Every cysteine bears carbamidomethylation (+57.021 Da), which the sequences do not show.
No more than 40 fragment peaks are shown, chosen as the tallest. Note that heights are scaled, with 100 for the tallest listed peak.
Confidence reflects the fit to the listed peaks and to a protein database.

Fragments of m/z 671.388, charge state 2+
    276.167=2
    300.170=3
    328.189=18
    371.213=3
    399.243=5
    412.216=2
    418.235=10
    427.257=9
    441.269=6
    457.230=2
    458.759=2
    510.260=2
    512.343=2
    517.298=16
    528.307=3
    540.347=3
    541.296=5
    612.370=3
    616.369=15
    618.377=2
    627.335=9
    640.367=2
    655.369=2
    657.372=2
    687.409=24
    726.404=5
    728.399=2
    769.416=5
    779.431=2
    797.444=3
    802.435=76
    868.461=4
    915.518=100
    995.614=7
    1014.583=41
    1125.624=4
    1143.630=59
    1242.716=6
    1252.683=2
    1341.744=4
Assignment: VVEVLDAVVAAEK, 99%
Mods: none
Bonds covered: 9 of 12
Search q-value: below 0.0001
Measured neutral mass: 1340.761 Da
Residues the ladder does not order: A10-K13
Peak labels: y6-NH3^2 300.170; b3 328.189; y4 418.235; b4 427.257; int. EVLD 457.230; a5 512.343; y5 517.298; b5 540.347; y6 616.369; b6 655.369; y7 687.409; b7 726.404; y8 802.435; y9 915.518; y10 1014.583; y11-H2O 1125.624; y11 1143.630; y12 1242.716

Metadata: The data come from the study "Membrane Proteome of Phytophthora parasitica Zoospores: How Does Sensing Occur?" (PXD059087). Sample organism: Phytophthora nicotianae. Sample details: material: zoospore flagella membrane fraction; time: zoospore stage; medium: V8 liquid medium, then 2% water agar for 7 days, zoospores released in water; extract: membrane-enriched (Mem-PER), SDS-PAGE gel band in-gel tryptic digest. Proteins were subjected to digestion with trypsin. Tandem mass spectra were obtained on timsTOF Pro.